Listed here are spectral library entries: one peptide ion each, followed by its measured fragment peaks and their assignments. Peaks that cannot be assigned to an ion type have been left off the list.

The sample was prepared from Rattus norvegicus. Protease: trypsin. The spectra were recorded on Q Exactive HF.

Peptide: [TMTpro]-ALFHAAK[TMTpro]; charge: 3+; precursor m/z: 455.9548
-----
110.071 | 100 [immonium H]
636.404 | 46 [b3]
489.335 | 36 [b2]
451.320 | 24 [y1]
522.356 | 23 [y2]
593.393 | 21 [y3]
120.081 | 18 [immonium F]
376.251 | 15 [b1]
608.408 | 10 [a3]
305.214 | 9 [cleaved tag]
387.234 | 8 [b4^2]
209.103 | 6 [internal-HA]
348.256 | 5 [a1]
365.729 | 4 [y4^2]
730.452 | 4 [y4]
422.754 | 3 [b5^2]
181.108 | 3 [internal-HA-CO]
458.276 | 2 [b6^2]
877.516 | 2 [y5]
461.340 | 2 [a2]
-----
How sure: 99%

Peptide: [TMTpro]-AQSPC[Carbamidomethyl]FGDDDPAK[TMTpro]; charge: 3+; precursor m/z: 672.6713
-----
619.409 | 100 [y3]
451.319 | 51 [y1]
591.341 | 48 [b3]
120.081 | 40 [immonium F]
522.357 | 39 [y2]
848.424 | 26 [b5]
504.309 | 25 [b2]
305.214 | 15 [cleaved tag]
573.331 | 14 [b3-H2O]
376.251 | 12 [b1]
505.331 | 12 [y2-NH3]
563.347 | 10 [a3]
820.433 | 9 [a5]
849.461 | 7 [y5]
-----
How sure: 99%

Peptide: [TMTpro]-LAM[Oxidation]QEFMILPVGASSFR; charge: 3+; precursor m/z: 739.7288
-----
820.430 | 100 [y8]
893.470 | 75 [b5]
120.081 | 54 [immonium F]
636.370 | 31 [b3]
933.513 | 29 [y9]
764.429 | 27 [b4]
489.335 | 24 [b2]
1040.537 | 23 [b6]
1046.601 | 20 [y10]
624.309 | 18 [y6]
258.108 | 14 [internal-QE]
175.119 | 13 [y1]
1171.571 | 12 [b7]
1177.638 | 12 [y11]
169.134 | 11 [internal-PV-CO]
418.298 | 10 [b1]
1324.711 | 8 [y12]
723.379 | 7 [y7]
197.129 | 7 [internal-PV]
802.416 | 6 [y8-H2O]
829.473 | 6 [b5-CH4SO]
976.539 | 6 [b6-CH4SO]
240.098 | 5 [internal-QE-H2O]
803.403 | 4 [y8-NH3]
567.287 | 4 [y5]
305.160 | 4 [y2-NH3]
254.150 | 4 [internal-PVG]
216.098 | 4 [internal-GAS]
279.117 | 4 [internal-FM]
157.097 | 4 [internal-VG]
305.214 | 4 [cleaved tag]
572.370 | 3 [b3-CH4SO]
228.135 | 3 [internal-VGA]
-----
How sure: 99%

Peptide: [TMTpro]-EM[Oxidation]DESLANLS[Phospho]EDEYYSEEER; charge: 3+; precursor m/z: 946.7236
-----
912.392 | 100 [b5]
812.340 | 88 [y6]
305.214 | 77 [cleaved tag]
649.277 | 74 [y5]
175.119 | 66 [y1]
1417.538 | 63 [y11-H3PO4]
894.383 | 58 [b5-H2O]
1104.447 | 53 [y8]
1096.511 | 51 [b7]
1219.475 | 49 [y9]
1025.478 | 47 [b6]
136.075 | 47 [immonium Y]
975.404 | 47 [y7]
1007.467 | 42 [b6-H2O]
696.319 | 38 [b3]
825.357 | 33 [b4]
848.394 | 33 [b5-CH4SO]
304.161 | 31 [y2]
581.291 | 30 [b2]
1086.437 | 29 [y8-H2O]
1210.554 | 26 [b8]
1644.661 | 26 [y13-H3PO4]
1530.622 | 25 [y12-H3PO4]
434.257 | 24 [b1]
761.363 | 21 [b4-CH4SO]
1259.642 | 20 [b9-CH4SO]
1323.640 | 19 [b9]
-----
How sure: 99%